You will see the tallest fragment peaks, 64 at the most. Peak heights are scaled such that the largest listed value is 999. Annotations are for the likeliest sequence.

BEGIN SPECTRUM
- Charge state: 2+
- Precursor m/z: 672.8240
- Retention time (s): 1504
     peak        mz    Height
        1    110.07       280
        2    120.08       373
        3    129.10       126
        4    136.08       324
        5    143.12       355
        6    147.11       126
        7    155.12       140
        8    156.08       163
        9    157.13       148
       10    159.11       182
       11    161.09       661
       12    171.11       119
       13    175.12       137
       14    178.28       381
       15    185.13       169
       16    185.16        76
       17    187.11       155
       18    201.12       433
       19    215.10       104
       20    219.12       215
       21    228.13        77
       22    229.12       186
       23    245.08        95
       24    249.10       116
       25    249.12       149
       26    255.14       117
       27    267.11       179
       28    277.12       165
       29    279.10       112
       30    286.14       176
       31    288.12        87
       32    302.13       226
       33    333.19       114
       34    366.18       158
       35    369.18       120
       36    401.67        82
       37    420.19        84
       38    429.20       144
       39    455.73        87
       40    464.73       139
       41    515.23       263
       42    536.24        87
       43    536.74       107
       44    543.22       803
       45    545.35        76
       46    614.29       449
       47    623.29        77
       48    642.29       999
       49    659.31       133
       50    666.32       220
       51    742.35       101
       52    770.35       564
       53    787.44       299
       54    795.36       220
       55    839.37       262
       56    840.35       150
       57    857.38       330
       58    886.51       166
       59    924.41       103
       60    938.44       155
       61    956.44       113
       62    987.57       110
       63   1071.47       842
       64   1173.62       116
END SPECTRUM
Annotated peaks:
161.09  y2
277.12  b2
543.22  b4
642.29  b5
770.35  b6
857.38  b7
429.20  b7²⁺
956.44  b8
1071.47  b9
536.24  b9²⁺
839.37  b7-H2O
840.35  b7-NH3
420.19  b7-H2O²⁺
938.44  b8-H2O
249.12  a2
515.23  a4
614.29  a5
742.35  a6
157.13  int IA-CO
159.11  int SV-CO
185.13  int IA
187.11  int SV
201.12  int DI-CO
215.10  int VD
228.13  int VQ
229.12  int DI
249.10  int EH-H2O
267.11  int EH
302.13  int SVD
366.18  int EHV
110.07  imm. H
120.08  imm. F
536.74  b9²⁺ M+1
Best match: FEEHVQSVDIAA (confident)
Molecular formula: C59H89N15O21; Theoretical neutral mass: 1343.6357 Da; Precursor mass error: -1.7 ppm; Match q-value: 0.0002; Source protein: Elongation factor 1-delta (EEF1D, P29692); Protein positions: 266-277; Peptide ends: one end was not made by the enzyme

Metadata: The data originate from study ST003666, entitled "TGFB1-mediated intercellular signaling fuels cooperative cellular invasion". Material from Homo sapiens was analysed. The sample: material: conditioned medium; strain: follower subpopulation. The digestion used trypsin. The mass spectrometer used was Thermo Orbitrap Fusion Lumos Tribrid, with HCD as the fragmentation method.